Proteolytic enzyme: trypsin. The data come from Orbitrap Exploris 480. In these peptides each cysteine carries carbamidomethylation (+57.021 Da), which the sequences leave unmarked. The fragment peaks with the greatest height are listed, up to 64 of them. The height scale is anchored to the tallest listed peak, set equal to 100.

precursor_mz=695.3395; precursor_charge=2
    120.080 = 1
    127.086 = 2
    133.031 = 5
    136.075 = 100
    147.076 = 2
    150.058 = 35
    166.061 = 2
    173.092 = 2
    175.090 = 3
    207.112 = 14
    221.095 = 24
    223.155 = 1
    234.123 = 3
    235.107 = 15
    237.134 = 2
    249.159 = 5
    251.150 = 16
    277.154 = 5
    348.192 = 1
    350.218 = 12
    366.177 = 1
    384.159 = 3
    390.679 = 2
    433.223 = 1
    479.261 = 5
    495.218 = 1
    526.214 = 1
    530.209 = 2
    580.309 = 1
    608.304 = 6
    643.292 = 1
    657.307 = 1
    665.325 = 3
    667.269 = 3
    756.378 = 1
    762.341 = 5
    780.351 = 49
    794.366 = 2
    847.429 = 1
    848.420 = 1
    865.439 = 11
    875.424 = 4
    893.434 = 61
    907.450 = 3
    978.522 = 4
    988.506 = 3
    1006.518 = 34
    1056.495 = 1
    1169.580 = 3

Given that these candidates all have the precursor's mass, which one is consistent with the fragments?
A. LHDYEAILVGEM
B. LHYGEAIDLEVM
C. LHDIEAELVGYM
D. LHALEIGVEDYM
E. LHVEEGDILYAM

Candidate E: LHVEEGDILYAM. Matched b and y ion counts: 3 for A, 2 for B, 5 for C, 2 for D and 13 for E.

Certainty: near certain
Annotated peaks: {"136.075": "Imm-Y", "150.058": "y1+", "207.112": "YA-CO internal", "221.095": "y2+", "223.155": "a2+", "235.107": "YA internal", "237.134": "HV internal", "249.159": "LY-CO internal", "251.150": "b2+", "277.154": "LY internal", "348.192": "LYA internal", "350.218": "b3+", "366.177": "HVE internal", "384.159": "y3+", "390.679": "b7++", "479.261": "b4+", "495.218": "HVEE internal", "580.309": "a5+", "608.304": "b5+", "665.325": "b6+", "762.341": "b7-H2O+", "780.351": "b7+", "865.439": "a8+", "875.424": "b8-H2O+", "893.434": "b8+", "978.522": "a9+", "988.506": "b9-H2O+", "1006.518": "b9+", "1169.580": "b10+"}